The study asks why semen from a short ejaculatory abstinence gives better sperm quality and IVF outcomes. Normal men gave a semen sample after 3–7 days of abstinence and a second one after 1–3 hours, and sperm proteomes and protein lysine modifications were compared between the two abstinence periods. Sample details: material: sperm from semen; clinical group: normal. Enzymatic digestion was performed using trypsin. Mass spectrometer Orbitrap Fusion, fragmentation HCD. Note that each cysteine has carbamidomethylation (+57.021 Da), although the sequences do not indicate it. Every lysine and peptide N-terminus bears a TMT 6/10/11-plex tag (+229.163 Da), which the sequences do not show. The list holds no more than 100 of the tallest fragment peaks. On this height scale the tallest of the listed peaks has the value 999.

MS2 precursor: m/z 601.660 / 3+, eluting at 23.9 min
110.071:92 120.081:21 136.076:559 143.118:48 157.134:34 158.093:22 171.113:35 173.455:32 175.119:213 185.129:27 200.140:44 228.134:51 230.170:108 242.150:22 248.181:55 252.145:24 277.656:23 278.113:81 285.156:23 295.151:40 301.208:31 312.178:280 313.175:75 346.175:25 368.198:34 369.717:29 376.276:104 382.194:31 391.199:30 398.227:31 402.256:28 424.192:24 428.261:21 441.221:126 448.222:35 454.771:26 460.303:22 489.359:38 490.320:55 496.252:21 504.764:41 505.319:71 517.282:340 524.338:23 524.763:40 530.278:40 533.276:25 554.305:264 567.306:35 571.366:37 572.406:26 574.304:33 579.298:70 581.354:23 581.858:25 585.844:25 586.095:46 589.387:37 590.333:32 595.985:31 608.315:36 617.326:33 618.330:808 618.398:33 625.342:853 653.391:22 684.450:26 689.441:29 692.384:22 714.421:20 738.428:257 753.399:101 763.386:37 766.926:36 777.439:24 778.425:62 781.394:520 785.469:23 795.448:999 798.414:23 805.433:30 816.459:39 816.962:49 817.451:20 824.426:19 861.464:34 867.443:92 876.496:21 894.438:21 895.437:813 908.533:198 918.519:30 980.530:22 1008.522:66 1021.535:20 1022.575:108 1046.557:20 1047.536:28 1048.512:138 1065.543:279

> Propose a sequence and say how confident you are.
- ATDTYNLGIALEHR | 99%

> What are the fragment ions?
y1 175.12
y2 312.18
y3 441.22
y4 554.31
y4++ 277.66
y5 625.34
y5++ 313.18
y6 738.43
y6++ 369.72
y7 795.45
y7++ 398.23
y8 908.53
y8++ 454.77
y9 1022.58
b1 301.21
b2 402.26
b3 517.28
b4 618.33
b5 781.39
b6 895.44
b7 1008.52
b8 1065.54
y1-NH3 158.09
y2-NH3 295.15
y3-NH3 424.19
y5-NH3 608.32
y7-H2O 777.44
y7-NH3 778.43
b5-H2O 763.39
b8-H2O 1047.54
b8-NH3 1048.51
a4 590.33
a5 753.40
a6 867.44
a7 980.53
parent-NH3+++ 595.99
internal LG-CO 143.12
internal IA-CO 157.13
internal LG 171.11
internal IA 185.13
internal NL-CO 200.14
internal NL 228.13
internal GIA 242.15
internal YN 278.11
internal NLG 285.16
internal YNL 391.20
internal YNLG 448.22
immonium H 110.07
immonium Y 136.08
whole tag 230.17